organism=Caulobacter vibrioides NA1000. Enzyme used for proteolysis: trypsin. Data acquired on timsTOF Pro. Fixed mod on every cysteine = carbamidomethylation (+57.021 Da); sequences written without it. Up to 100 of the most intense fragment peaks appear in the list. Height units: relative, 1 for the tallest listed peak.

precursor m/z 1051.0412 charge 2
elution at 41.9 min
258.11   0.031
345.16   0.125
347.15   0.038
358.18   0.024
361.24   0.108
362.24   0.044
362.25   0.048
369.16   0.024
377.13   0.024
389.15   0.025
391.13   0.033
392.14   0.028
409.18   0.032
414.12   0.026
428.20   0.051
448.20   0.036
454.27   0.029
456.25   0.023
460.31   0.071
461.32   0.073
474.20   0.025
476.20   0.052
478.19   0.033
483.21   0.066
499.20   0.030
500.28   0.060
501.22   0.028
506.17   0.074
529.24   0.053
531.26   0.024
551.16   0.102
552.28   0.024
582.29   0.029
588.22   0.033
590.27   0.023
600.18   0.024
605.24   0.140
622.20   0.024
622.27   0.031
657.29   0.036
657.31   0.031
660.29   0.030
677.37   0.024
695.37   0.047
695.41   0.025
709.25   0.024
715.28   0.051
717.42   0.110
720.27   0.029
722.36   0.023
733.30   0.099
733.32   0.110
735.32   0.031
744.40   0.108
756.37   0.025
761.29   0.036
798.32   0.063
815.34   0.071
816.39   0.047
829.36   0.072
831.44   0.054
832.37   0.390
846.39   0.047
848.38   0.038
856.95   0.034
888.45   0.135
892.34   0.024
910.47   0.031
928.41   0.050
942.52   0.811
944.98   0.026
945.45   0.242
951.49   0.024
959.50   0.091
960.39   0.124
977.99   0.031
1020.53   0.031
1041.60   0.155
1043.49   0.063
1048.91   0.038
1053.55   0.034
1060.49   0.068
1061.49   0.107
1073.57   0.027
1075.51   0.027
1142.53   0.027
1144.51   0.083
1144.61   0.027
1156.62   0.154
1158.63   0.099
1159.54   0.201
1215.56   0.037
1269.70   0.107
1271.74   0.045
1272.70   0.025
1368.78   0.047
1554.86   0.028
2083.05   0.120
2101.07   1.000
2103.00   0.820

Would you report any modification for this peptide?
No modification to report.

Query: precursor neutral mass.
2100.068 Da. Working: subtract the proton mass 1.00728 from the m/z, then multiply by 2.

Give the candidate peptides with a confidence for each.
VNMMEQVLDVPQQEVITK, probability 0.99

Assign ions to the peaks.
345.16: b3
361.24: y3
389.15: MEQ internal
456.25: QVLD internal
460.31: y4
476.20: b4
506.17: NMME internal
588.22: b5-NH3
605.24: b5
695.37: PQQEVI internal
717.42: y6
733.30: b6
815.34: b7-NH3
832.37: b7
942.52: y8
945.45: b8
1041.60: y9
1060.49: b9
1142.53: b10-NH3
1156.62: y10
1159.54: b10
1269.70: y11
1368.78: y12
2101.07: prec
Further peaks fit a co-eluting peptide: M(+15.99)NECPLGAAALAGSPFPIDR, 2+, precursor 1052.00. Ions: b3 391.13, y4 500.28, b4 551.16, y6 744.40, b6 761.29, y7 831.44, y8 888.45, y9 959.50, b9 960.39, b11 1144.51, b12 1215.56